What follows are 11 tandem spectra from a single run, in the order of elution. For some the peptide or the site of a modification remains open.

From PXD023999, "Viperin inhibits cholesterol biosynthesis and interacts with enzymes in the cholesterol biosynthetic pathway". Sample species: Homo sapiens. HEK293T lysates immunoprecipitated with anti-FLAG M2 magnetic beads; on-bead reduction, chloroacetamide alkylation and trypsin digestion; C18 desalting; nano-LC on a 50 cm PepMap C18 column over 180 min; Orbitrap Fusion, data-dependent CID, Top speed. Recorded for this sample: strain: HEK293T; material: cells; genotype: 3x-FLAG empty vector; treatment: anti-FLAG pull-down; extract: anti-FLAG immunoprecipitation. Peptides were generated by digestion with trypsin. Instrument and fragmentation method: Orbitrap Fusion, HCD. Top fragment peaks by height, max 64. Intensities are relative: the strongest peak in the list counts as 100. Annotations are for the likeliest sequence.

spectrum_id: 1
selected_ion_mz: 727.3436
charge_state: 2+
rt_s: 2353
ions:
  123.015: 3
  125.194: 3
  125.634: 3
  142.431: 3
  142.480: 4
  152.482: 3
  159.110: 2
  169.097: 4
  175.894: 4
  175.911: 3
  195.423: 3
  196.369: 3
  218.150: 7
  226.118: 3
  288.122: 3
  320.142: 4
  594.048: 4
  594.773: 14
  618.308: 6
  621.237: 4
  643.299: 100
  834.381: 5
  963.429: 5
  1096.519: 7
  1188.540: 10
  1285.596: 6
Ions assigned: 643.299 y12++ | 594.773 y11++ | 1188.540 y11 | 218.150 y2 | 1285.596 y12 | 618.308 y6 | 963.429 y9 | 834.381 y8 | 169.097 b2 | 226.118 PQ internal
Leading candidate: PAPPQEESPSSEAK
Reliability: 0.90
Other contenders: none found
Elemental formula: C61H96N16O25 | Theoretical neutral mass: 1452.6733 Da | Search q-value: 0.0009 | Organism: Homo sapiens

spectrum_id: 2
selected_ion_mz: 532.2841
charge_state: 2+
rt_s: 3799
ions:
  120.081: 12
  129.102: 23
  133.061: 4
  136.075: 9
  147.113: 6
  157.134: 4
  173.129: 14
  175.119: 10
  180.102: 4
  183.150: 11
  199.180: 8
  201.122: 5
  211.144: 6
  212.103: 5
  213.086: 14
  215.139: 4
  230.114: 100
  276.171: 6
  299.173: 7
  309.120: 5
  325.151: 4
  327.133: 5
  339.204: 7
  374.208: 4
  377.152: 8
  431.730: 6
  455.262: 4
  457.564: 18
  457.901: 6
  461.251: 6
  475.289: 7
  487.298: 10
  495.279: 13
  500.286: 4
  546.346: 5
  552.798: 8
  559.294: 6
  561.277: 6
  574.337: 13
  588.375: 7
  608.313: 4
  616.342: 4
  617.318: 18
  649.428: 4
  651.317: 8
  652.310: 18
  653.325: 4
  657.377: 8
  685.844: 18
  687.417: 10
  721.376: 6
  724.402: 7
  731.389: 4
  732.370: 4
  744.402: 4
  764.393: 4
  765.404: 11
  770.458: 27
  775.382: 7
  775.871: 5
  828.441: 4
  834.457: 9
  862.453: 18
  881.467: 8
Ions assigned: 230.114 y2 | 770.458 b7-CH4SO | 213.086 y2-NH3 | 574.337 b5 | 120.081 F immonium | 687.417 b6 | 834.457 b7 | 377.152 y3 | 299.173 GQI internal | 724.402 y7-CH4SO | 461.251 b4 | 276.171 b2 | 212.103 y2-H2O | 133.061 y1 | 500.286 parent-CH4SO++
Leading candidate: FKGQILM(ox)PN
Reliability: 0.99
Other contenders: none found
Elemental formula: C48H78N12O13S | Theoretical neutral mass: 1062.5532 Da | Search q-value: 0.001 | Organism: Homo sapiens

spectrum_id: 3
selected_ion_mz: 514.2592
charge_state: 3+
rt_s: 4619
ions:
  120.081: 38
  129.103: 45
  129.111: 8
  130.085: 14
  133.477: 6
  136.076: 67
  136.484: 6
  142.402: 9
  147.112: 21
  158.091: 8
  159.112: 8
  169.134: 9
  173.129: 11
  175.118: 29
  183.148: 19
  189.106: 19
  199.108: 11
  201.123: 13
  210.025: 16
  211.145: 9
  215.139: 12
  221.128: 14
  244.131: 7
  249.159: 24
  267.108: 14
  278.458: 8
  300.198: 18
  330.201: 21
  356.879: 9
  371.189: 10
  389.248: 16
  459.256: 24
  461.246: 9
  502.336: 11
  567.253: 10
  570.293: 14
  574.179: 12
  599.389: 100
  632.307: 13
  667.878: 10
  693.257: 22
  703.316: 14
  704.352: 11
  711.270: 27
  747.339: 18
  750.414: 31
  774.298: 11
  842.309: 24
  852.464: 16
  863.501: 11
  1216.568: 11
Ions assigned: 599.389 y5 | 175.118 y1 | 711.270 b7 | 842.309 b8 | 693.257 b7-H2O | 300.198 y5++ | 389.248 y3 | 267.108 b2 | 502.336 y4 | 567.253 b11-H2O++ | 158.091 y1-NH3
Leading candidate: EHGSGQDMVPILTR as its M+1 isotope
Reliability: 0.99
Other contenders: none found
Elemental formula: C64H106N20O22S | Theoretical neutral mass: 1538.7511 Da | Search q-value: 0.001 | Organism: Homo sapiens

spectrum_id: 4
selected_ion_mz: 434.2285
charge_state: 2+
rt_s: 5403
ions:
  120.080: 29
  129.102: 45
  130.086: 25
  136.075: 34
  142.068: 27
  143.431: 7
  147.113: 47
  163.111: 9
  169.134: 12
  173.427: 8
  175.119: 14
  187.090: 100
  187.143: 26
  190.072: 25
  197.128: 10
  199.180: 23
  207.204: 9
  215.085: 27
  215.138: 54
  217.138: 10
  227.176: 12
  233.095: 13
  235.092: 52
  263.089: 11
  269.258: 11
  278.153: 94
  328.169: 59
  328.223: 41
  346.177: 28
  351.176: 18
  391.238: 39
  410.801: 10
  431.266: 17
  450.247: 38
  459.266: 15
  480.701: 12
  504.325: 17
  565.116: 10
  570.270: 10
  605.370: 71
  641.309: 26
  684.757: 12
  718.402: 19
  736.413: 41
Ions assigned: 278.153 y2 | 605.370 y5 | 328.169 MTL-H2O internal | 235.092 a2 | 147.113 y1 | 129.102 y1-H2O | 736.413 y6 | 328.223 TLL internal | 391.238 y3 | 346.177 MTL internal | 130.086 y1-NH3 | 718.402 y6-H2O | 504.325 y4 | 459.266 MTLL internal | 263.089 b2
Leading candidate: MMTLLMK
Reliability: 0.99
Other contenders: none found
Elemental formula: C37H70N8O9S3 | Theoretical neutral mass: 866.4428 Da | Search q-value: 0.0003

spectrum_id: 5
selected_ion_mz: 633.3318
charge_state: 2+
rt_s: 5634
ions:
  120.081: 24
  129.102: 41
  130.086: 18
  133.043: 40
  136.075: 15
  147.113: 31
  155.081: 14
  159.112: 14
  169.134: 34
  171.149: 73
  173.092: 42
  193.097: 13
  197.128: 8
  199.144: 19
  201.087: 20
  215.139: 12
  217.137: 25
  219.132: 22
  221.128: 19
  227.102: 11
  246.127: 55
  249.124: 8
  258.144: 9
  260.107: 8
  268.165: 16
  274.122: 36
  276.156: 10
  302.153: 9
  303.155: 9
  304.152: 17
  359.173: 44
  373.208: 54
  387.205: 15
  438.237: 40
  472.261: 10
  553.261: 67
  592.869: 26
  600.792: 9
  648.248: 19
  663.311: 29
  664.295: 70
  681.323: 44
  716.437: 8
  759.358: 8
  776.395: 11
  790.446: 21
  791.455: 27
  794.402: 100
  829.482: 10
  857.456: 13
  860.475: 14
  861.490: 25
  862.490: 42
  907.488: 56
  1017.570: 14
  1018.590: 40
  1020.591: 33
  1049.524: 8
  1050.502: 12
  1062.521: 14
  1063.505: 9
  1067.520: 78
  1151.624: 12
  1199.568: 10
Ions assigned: 794.402 y7 | 1067.520 y9 | 171.149 a2 | 664.295 y6-NH3 | 553.261 y5 | 907.488 y8 | 246.127 C(cam)L-CO internal | 681.323 y6 | 359.173 b3 | 129.102 y1-H2O | 438.237 y4 | 133.043 C(cam) immonium | 274.122 C(cam)L internal | 147.113 y1 | 663.311 y6-H2O | 120.081 F immonium | 199.144 b2 | 130.086 y1-NH3 | 387.205 C(cam)LI internal | 1050.502 y9-NH3 | 776.395 y7-H2O | 472.261 b4 | 260.107 VC(cam) internal
Leading candidate: VVC(cam)LIQN(deam)GSFK
Reliability: 0.99
Other contenders: none found
Elemental formula: C56H92N14O17S | Theoretical neutral mass: 1264.6486 Da | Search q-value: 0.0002 | Organism: Homo sapiens

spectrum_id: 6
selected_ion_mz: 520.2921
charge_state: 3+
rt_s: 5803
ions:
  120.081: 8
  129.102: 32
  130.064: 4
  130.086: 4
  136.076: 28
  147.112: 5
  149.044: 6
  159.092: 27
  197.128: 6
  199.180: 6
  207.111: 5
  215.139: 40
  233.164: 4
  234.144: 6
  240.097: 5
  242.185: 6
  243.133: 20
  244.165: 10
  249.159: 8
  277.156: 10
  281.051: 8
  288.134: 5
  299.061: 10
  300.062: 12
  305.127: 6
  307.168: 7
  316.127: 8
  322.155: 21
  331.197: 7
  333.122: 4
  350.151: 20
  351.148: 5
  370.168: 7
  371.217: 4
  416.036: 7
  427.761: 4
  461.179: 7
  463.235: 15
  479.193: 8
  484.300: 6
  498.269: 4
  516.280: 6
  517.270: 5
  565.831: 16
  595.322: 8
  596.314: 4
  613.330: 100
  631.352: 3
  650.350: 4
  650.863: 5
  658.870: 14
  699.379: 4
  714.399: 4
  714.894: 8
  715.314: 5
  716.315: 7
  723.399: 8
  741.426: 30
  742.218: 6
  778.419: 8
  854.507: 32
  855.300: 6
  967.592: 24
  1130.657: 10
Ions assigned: nothing assigned
Leading candidate: unidentified

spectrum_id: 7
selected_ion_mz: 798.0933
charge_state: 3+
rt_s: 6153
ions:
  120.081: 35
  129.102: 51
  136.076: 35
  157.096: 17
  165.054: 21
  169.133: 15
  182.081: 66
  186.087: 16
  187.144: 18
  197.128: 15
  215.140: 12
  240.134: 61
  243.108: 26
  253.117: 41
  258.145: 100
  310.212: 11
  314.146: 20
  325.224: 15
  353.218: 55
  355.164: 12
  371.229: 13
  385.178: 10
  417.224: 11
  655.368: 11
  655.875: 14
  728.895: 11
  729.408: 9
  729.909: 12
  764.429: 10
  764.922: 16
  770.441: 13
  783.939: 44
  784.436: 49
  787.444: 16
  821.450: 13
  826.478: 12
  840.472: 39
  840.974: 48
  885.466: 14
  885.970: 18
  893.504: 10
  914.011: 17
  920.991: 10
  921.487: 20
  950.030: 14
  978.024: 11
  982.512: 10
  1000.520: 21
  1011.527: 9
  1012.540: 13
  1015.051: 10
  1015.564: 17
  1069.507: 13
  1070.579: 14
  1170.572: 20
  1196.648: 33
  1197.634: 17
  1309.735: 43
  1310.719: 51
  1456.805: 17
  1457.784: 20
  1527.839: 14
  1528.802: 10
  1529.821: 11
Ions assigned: 258.145 b3 | 182.081 y1 | 240.134 b3-H2O | 353.218 b4-H2O | 129.102 a2 | 784.436 b15++ iso1 | 840.974 b16++ iso1 | 783.939 b15++ | 253.117 y2 | 840.472 b16++ | 120.081 F immonium | 136.076 Y immonium | 243.108 GGQ internal | 314.146 AGGQ internal | 187.144 TI-CO internal | 157.096 b2 | 914.011 b17++ | 186.087 GQ internal | 787.444 b7 | 197.128 PV internal | 169.133 PV-CO internal | 1070.579 b21++ | 371.229 b4 | 215.140 TI internal | 417.224 PYR internal | 310.212 PVI internal | 1011.527 y19++
Leading candidate: GVTIPYRPKPSSSPVIFAGGQAY
Reliability: 0.90
Other contenders: none found
Elemental formula: C111H170N28O31 | Theoretical neutral mass: 2391.2587 Da | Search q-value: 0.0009

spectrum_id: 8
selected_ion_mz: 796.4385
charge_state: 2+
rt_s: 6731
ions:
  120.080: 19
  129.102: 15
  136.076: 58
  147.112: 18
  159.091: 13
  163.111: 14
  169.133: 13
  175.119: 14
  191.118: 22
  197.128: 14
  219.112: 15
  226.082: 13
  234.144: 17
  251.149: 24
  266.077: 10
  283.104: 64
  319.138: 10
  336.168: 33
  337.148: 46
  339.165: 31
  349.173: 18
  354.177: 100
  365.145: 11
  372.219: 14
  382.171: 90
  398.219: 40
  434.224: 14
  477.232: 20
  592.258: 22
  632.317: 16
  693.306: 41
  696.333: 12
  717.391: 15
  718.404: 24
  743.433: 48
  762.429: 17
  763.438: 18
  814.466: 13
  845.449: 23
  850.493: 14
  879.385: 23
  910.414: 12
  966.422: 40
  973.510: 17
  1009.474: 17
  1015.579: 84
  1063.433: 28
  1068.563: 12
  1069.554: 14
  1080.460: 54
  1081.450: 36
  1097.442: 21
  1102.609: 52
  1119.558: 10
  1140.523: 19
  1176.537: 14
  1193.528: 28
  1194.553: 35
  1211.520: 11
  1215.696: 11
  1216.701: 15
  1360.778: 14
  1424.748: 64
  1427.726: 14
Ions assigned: 1015.579 y10 | 1102.609 y11 | 718.404 y7 | 191.118 a2 | 120.080 F immonium | 147.112 y1 | 219.112 b2 | 1216.701 y12 iso1 | 129.102 y1-H2O | 814.466 y8-NH3 | 1215.696 y12
Leading candidate: AFGTLSPSLGNSSILK
Reliability: 0.90
Other contenders: none found
Elemental formula: C71H118N18O23 | Theoretical neutral mass: 1590.8617 Da | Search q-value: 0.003 | Organism: Homo sapiens

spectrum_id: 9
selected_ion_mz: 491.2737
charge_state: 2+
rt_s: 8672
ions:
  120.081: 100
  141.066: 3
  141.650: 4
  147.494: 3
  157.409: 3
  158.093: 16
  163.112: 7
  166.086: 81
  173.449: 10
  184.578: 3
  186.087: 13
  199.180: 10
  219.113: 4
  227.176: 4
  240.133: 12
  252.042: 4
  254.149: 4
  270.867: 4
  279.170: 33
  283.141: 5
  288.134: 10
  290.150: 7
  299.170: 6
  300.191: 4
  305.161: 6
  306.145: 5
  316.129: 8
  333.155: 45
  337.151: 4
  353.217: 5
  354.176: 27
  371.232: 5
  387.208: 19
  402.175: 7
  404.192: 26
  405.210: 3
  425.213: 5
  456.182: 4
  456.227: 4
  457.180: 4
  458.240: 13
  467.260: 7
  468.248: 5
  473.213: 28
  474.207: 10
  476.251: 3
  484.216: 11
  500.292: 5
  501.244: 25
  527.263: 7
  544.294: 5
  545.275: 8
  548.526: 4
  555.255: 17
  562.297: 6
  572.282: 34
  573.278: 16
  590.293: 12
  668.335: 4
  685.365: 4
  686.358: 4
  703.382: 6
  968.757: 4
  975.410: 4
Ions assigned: 120.081 F immonium | 166.086 y1 | 333.155 b3 | 572.282 b6-H2O | 279.170 y2 | 473.213 b5-H2O | 404.192 b4 | 158.093 a2 | 186.087 b2 | 590.293 b6 | 288.134 FAS-H2O internal | 199.180 IL-CO internal | 316.129 b3-NH3 | 290.150 AFA internal | 562.297 a6 | 703.382 b7 | 305.161 a3 | 371.232 ASVI internal | 306.145 FAS internal | 227.176 IL internal | 685.365 b7-H2O | 300.191 SVI internal | 219.113 AF internal | 405.210 FASV internal
Leading candidate: NAFASVILF
Reliability: 0.99
Other contenders: none found
Elemental formula: C48H72N10O12 | Theoretical neutral mass: 980.5331 Da | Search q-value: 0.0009 | Organism: Homo sapiens

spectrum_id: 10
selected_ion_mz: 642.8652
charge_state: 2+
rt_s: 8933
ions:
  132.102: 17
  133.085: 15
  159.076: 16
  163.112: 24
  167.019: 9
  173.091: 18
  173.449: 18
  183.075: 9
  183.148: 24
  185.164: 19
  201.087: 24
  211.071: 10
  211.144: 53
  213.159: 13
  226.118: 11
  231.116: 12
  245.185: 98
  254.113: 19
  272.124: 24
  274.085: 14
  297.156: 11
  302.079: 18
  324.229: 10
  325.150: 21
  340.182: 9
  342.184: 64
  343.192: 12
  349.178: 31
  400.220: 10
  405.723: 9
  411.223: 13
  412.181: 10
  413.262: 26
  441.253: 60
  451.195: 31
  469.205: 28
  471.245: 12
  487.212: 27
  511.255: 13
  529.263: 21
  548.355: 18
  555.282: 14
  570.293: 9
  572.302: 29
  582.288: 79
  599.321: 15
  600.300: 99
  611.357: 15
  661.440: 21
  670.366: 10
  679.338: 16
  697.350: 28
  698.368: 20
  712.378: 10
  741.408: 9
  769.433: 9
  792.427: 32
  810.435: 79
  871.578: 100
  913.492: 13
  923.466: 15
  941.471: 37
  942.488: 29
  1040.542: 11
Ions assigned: 600.300 b7 | 245.185 y2 | 582.288 b7-H2O | 810.435 b9 | 342.184 PLM internal | 441.253 PLMV internal | 211.144 LP internal | 941.471 b10 | 792.427 b9-H2O | 572.302 a7 | 469.205 b6-H2O | 697.350 b8 | 487.212 b6 | 183.148 LP-CO internal | 272.124 b3 | 201.087 b2 | 325.150 b4-H2O | 185.164 VI-CO internal | 254.113 b3-H2O | 173.091 a2 | 132.102 y1 | 679.338 b8-H2O | 159.076 AS internal | 923.466 b10-H2O | 213.159 VI internal | 231.116 MV internal | 1040.542 b11 | 412.181 b5-H2O | 324.229 LPL internal | 183.075 b2-H2O
Leading candidate: EAAASGLPLMVII
Reliability: 0.99
Other contenders: none found
Elemental formula: C58H101N13O17S | Theoretical neutral mass: 1283.7159 Da | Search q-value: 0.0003 | Organism: Homo sapiens

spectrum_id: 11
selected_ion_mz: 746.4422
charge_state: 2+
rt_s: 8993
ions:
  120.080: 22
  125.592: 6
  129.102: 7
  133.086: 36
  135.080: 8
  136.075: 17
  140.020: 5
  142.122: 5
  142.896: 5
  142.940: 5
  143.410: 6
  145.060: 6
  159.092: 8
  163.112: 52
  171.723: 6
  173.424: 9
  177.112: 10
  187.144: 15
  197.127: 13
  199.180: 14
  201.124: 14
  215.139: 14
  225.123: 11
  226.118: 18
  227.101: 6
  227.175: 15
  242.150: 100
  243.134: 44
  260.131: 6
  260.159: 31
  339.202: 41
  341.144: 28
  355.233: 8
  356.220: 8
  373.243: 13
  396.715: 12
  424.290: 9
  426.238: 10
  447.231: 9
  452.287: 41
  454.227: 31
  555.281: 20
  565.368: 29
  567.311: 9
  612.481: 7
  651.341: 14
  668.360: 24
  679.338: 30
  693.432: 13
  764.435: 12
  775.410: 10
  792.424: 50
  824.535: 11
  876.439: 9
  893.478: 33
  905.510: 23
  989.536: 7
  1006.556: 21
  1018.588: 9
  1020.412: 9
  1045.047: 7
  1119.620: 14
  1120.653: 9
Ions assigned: 242.150 y2-H2O | 243.134 y2-NH3 | 339.202 LPQ internal | 452.287 LPQI internal | 893.478 b8 | 454.227 PENL internal | 260.159 y2 | 679.338 PENLPQ internal | 565.368 PQILL internal | 341.144 PEN internal | 668.360 b6 | 1006.556 b9 | 555.281 b5 | 187.144 a2 | 651.341 b6-NH3 | 215.139 b2 | 1119.620 b10 | 197.127 b2-H2O | 693.432 PQILLQ internal | 373.243 y3 | 824.535 y7 | 876.439 b8-NH3 | 356.220 y3-NH3 | 355.233 y3-H2O | 989.536 b9-NH3
Leading candidate: ITPENLPQILLQL
Reliability: 0.99
Other contenders: none found
Elemental formula: C69H118N16O20 | Theoretical neutral mass: 1490.8708 Da | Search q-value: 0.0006 | Organism: Homo sapiens